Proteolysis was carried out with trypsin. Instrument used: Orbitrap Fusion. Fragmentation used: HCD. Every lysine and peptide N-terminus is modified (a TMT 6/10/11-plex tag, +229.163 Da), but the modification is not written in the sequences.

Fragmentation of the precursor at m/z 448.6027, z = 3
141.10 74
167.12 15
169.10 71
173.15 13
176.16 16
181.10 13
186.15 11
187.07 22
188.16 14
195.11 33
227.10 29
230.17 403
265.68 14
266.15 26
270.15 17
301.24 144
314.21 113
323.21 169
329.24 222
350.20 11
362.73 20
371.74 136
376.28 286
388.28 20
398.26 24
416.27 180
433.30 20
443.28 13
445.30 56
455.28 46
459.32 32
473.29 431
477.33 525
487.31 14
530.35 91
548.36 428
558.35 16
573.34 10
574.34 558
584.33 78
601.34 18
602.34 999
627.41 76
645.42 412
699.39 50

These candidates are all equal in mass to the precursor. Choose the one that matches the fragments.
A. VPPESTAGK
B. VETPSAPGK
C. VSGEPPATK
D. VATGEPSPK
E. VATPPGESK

C, i.e. VSGEPPATK.

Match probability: 99%
Ion assignments:
y1 +K: 376.28
y2 +T: 477.33
y3 +A: 548.36
y4 +P: 645.42
y4²⁺: 323.21
y5²⁺ +P: 371.74
b1 +V: 329.24
b2 +S: 416.27
b3 +G: 473.29
b4 +E: 602.34
b5 +P: 699.39
y2-H2O: 459.32
y3-H2O: 530.35
y3-H2O²⁺: 265.68
y4-H2O: 627.41
y4-H2O²⁺: 314.21
y5-H2O²⁺: 362.73
b2-H2O: 398.26
b3-H2O: 455.28
b4-H2O: 584.33
a1: 301.24
a2: 388.28
a3: 445.30
a4: 574.34
internal PA-CO: 141.10
internal PP-CO: 167.12
internal PA: 169.10
internal GE: 187.07
internal PP: 195.11
internal EP: 227.10
internal PPA: 266.15
internal PAT: 270.15
tag ion: 230.17